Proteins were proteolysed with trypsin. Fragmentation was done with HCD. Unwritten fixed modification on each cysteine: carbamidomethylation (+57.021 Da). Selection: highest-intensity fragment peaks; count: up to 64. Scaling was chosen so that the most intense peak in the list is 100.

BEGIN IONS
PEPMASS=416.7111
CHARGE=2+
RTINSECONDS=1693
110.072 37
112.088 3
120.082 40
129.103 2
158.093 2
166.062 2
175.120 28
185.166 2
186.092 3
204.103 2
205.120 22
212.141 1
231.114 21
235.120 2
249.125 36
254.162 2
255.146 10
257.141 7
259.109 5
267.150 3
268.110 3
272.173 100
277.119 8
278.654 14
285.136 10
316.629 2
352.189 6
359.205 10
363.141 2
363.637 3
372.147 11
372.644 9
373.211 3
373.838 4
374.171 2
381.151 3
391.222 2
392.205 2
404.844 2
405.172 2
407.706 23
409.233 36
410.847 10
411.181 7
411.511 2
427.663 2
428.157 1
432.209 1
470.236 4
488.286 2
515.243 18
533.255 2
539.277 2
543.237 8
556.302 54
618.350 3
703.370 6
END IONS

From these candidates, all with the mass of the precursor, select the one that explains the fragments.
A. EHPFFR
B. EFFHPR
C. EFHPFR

Answer: B (EFFHPR). Matching b and y ions: 3 for A, 8 for B and 6 for C.

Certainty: firm
Ion assignments:
imm(H)	110.07
imm(R-NH3)	112.09
imm(F)	120.08
y(1)-NH3	158.09
y(1)	175.12
HP internal	235.12
a(2)	249.13
y(2)-H2O	254.16
y(2)-NH3	255.15
FH-CO internal	257.14
b(2)-H2O	259.11
y(2)	272.17
b(2)	277.12
y(4)++	278.65
FH internal	285.14
y(5)++	352.19
y(3)-H2O	391.22
y(3)-NH3	392.21
prec-H2O++	407.71
y(3)	409.23
FFH internal	432.21
y(4)-NH3	539.28
b(4)-H2O	543.24
y(4)	556.30
y(5)	703.37